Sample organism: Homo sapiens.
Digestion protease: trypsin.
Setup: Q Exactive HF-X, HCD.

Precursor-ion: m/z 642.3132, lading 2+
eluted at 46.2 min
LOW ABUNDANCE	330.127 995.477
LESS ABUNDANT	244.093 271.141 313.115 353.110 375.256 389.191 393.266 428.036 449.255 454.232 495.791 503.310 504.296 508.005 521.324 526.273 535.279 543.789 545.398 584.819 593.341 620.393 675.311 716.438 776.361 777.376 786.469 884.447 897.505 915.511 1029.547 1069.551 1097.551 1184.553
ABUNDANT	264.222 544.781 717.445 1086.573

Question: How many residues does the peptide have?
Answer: Number of residues: 11.

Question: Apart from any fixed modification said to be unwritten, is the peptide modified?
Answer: Yes, phosphorylation on S5 and a SILAC label on K11.

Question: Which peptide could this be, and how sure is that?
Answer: VGNES(ph)PVQELK(+4), 99%

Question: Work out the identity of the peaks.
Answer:
* 717.445 = y_6
* 264.222 = y_2
* 1086.573 = y_10-H3PO4
* 786.469 = y_7-H3PO4
* 521.324 = y_4
* 915.511 = y_8-H3PO4
* 271.141 = b_3
* 244.093 = internal-NE
* 504.296 = y_4-NH3
* 1184.553 = y_10
* 393.266 = y_3
* 375.256 = y_3-H2O
* 884.447 = y_7
* 543.789 = y_10-H3PO4++
* 454.232 = internal-PVQE
* 503.310 = y_4-H2O
* 620.393 = y_5
* 1029.547 = y_9-H3PO4
* 995.477 = y_8-H2O

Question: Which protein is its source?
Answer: WD repeat-containing protein 44 (WDR44, Q5JSH3), residues 46 to 56.

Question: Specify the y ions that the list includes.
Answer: y2, y3, y4, y5, y6, y7 and y10.

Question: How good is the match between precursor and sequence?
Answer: Compared with the calculated m/z (642.3127), the error amounts to +0.8 ppm.

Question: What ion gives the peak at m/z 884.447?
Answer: Peak at m/z 884.447, assigned y_7: the last 7 residues (SPVQELK), charge 1+.